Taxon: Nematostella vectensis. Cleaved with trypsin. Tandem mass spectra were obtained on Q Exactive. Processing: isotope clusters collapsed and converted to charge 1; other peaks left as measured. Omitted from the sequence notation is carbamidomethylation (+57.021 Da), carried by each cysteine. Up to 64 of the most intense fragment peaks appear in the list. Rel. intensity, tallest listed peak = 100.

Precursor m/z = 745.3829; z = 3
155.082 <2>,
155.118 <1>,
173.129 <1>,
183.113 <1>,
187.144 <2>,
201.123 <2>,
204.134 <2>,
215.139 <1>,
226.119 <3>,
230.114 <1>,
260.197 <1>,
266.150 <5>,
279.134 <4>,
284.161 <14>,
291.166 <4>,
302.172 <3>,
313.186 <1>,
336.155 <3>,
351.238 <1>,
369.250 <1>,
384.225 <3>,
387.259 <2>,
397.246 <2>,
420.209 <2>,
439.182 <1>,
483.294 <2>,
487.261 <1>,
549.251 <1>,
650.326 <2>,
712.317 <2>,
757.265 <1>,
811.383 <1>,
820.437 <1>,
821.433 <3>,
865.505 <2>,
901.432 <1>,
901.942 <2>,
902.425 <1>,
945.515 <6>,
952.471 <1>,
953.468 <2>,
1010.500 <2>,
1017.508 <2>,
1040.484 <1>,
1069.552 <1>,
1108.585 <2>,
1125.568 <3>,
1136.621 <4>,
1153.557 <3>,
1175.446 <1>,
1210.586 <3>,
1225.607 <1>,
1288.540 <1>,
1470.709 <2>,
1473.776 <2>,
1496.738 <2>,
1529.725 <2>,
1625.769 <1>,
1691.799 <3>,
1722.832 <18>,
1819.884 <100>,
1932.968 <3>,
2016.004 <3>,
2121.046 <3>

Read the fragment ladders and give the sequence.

Precursor record: m/z 745.3829 | charge 3+ | neutral mass 2233.127 Da.

The y-ion series, read from the C-terminus, with a start of 19.018 (water plus a proton):
y2 204.134: +185.116 = a gap that may be G + K (this step gives no order)
y3 291.166: +87.032 = S
y4 420.209: +129.043 = E
y5 549.251: +129.042 = E
y6 712.317: +163.066 = Y
y7 811.383: +99.066 = V
y(n) 1225.607: +414.224 = an unassigned stretch
y(n) 1496.738: +271.131 = a gap that may be D + R (this step gives no order)
y(n) 1625.769: +129.031 = E
y(n) 1722.832: +97.063 = P
y(n) 1819.884: +97.052 = P
y(n) 1932.968: +113.084 = L/I
y(n) 2121.046: +188.078 = a gap that may be G + M, or S + T (this step gives no order)
Spacing between the final y ion and MH+: 113.09 = L/I

b series, reading in from the N-terminus, initial value a proton (1.007):
b2 201.123: +200.116 = a gap that may be L/I + S, or T + V (this step gives no order)
b3 302.172: +101.049 = T

b 201.123 plus y 2121.046 differs from the neutral mass plus two protons by 87.03 = S

These singly charged ions give only part of the sequence: LSTLPPE(271.131 Da)(414.224 Da)VYEES(185.116 Da). Mass does not tell L from I, so L stands for either.

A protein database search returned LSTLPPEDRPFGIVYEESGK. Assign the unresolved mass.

The gap of 271.131 is DR, calculated 271.128.
The gap of 414.224 is PFGI, calculated 414.227.
The gap of 185.116 is GK, calculated 185.116.
Its calculated mass is 2233.127 Da, and the precursor gives 2233.127.

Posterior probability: 0.99
Assigned peaks:
a2: 173.129
b2-H2O: 183.113
internal TL-CO: 187.144
b2: 201.123
y2: 204.134
internal TL: 215.139
b3-H2O: 284.161
y3: 291.166
b3: 302.172
b4-H2O: 397.246
y4: 420.209
internal PPED: 439.182
y5: 549.251
y6: 712.317
y7: 811.383
y18²⁺: 1017.508
y11: 1225.607
y13: 1496.738
y14: 1625.769
y15: 1722.832
y16: 1819.884
y17: 1932.968
y18-H2O: 2016.004
y19: 2121.046